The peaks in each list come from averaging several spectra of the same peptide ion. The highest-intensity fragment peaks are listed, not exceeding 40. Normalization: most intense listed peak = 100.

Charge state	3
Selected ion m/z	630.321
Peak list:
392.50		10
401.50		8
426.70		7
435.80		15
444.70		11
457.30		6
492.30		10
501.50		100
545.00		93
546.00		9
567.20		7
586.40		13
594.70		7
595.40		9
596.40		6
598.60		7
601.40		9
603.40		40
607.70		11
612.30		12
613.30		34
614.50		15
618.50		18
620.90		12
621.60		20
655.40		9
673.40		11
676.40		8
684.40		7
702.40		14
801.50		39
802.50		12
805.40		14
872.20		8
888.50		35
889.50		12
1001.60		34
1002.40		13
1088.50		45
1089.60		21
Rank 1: KPSSSNTVSPVEETALDK
ID confidence: 0.90
PTMs: none | Formula: C79H133N21O32 | Share of listed intensity explained: 68% | Bonds covered: 6 of 17 | Source protein: Vacuolar protein sorting-associated protein 51 (vps51, O14146) | Residues: 30-47 | Protein's organism: Schizosaccharomyces pombe
What each peak is:
- 676.40: y6
- 805.40: y7
- 1001.60: y9
- 501.50: y9(2+)
- 1088.50: y10
- 545.00: y10(2+)
- 594.70: y11(2+)
- 601.40: b6
- 702.40: b7
- 801.50: b8
- 401.50: b8(2+)
- 888.50: b9
- 444.70: b9(2+)
- 607.70: b12(2+)
- 492.30: y9-18(2+)
- 684.40: b7-18
- 435.80: b9-18(2+)
- 598.60: b12-18(2+)
- 802.50: b8 iso1
- 889.50: b9 iso1
- 1002.40: y9 iso1
- 1089.60: y10 iso1

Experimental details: Sampled organism(s): Schizosaccharomyces pombe. The fragments were produced by CID. Fragments were measured at unit resolution, so match them within 0.5 m/z.